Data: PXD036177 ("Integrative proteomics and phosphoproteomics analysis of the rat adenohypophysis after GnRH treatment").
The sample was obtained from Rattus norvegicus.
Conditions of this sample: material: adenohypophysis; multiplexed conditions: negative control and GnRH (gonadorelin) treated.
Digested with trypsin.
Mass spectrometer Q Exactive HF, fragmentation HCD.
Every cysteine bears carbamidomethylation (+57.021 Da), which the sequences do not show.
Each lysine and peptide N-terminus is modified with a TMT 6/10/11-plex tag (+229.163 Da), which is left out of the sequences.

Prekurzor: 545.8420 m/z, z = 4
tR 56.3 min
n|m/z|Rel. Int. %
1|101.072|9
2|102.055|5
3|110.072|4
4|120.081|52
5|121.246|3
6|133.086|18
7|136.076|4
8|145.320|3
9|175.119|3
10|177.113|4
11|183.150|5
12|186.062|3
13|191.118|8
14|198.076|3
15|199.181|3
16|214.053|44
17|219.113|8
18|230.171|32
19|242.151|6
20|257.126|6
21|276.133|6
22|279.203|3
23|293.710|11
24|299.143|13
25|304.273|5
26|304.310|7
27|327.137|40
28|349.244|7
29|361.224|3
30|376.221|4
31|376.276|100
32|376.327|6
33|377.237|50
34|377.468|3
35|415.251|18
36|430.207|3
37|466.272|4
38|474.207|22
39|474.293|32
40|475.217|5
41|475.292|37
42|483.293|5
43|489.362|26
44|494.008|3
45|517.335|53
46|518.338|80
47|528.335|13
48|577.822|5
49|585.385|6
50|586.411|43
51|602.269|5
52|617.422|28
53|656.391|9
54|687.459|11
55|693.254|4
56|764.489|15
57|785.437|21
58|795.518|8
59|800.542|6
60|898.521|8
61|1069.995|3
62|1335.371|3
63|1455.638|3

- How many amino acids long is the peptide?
  15 residues in total.

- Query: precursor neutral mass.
  2179.339 Da, which is the difference m/z − 1.00728 multiplied by 4.

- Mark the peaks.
  - y1, 376.276
- y3, 586.411
- cleaved tag, 230.171
- y2, 489.362
- b5, 785.437
- b2, 415.251
- b3, 528.335
- y3(2+), 293.710
- y4, 687.459
- Imm-Q, 101.072
- b4, 656.391
- b6, 898.521
- y5, 800.542
- Imm-E, 102.055
- LQQI internal, 483.293

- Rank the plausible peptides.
  NALQELQQIIITPIK
Chance of being right: 99%

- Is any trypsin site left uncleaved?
  No site was missed.